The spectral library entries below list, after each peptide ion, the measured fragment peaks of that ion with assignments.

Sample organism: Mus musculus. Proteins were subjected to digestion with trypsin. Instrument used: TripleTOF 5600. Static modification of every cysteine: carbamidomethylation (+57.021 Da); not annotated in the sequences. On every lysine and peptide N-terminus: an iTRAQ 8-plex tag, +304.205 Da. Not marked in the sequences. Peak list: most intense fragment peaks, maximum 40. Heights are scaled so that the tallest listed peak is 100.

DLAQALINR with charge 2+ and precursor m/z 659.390
145.101 3
160.087 6
162.096 3
175.119 8 y1
201.183 9
203.187 3
219.192 4
272.135 5 y2-17
402.243 3 y3
418.297 3
420.239 26 b1
515.321 3 y4
533.310 5 b2
533.335 3
586.363 5 y5
604.355 5 b3
604.376 3
714.429 7 y6
732.424 8 b4
785.460 8 y7
803.445 7 b5
803.469 5
898.550 30 y8
899.571 3
916.530 3 b6
916.559 3
1013.574 40
1014.601 6
1029.616 3 b7
1099.586 8
1171.660 4
1173.639 3
1173.670 4
1173.702 4
1175.679 3
1175.716 3
1177.687 8
1299.767 6
1317.773 100 parent
1975.017 6
Chance of being right: 99%

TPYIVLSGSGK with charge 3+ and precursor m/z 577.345
136.075 8 Y immonium
141.101 8
143.103 18
145.098 10
145.108 10
147.108 10
160.087 32
162.095 11
171.059 12
201.183 46
203.184 11
205.191 9
219.185 9
219.195 24
233.130 10
261.123 7 internal PY
305.209 16 intact tag
362.235 19
388.249 44
406.259 72 b1
451.316 45 y1
468.213 18
508.336 16 y2
508.351 9
539.250 19
550.385 9
595.372 11 y3
638.371 15 a3
638.389 13
652.336 10
652.391 23 y4
666.375 100 b3
739.419 35 y5
751.462 13 a4
766.378 31
779.454 61 b4
779.479 17
780.440 7
878.523 19 b5
878.549 12
Chance of being right: 99%

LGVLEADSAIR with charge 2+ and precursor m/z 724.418
143.101 4
147.108 5
158.091 4 y1-17
160.088 7
175.119 13 y1
201.182 8
219.193 6
304.227 4
305.209 10 intact tag
390.301 5 a1
404.276 4
418.294 24 b1
430.242 5
446.270 21 y4
446.285 9
451.314 4
475.312 8 b2
549.330 7
574.379 6 b3
632.335 5 y6
780.401 4
815.437 5
874.460 9 y8
1003.574 4
1030.527 6
1030.558 31 y10
1031.589 4
1046.554 5
1143.536 6
1143.635 39
1143.667 14
1144.584 8
1144.614 6
1228.644 6
1230.661 5
1285.731 4
1301.726 5
1304.767 5
1447.834 100 parent
1448.748 14
Chance of being right: 99%

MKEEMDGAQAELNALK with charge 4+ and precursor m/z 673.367
110.070 47
136.074 23
141.092 19
143.099 16
145.099 13
147.107 23
159.091 13
160.087 23
171.060 15
201.181 85
203.185 32
205.190 13
219.192 51
221.193 26
305.210 33 intact tag
323.220 41
404.288 13
420.234 17
436.250 14 b1
440.276 15
451.312 100 y1
452.280 19
532.322 14
564.396 41 y2
565.352 15
624.329 14
635.443 16 y3
666.377 24
686.858 15 b6^2+
749.482 17 y4
750.880 25 b8^2+
774.451 15
914.949 21 b11^2+
1126.631 13 b4
1429.727 34 b7
1430.702 16
1501.786 14
1615.859 16
1628.809 23 b9
1700.894 12
Chance of being right: 99%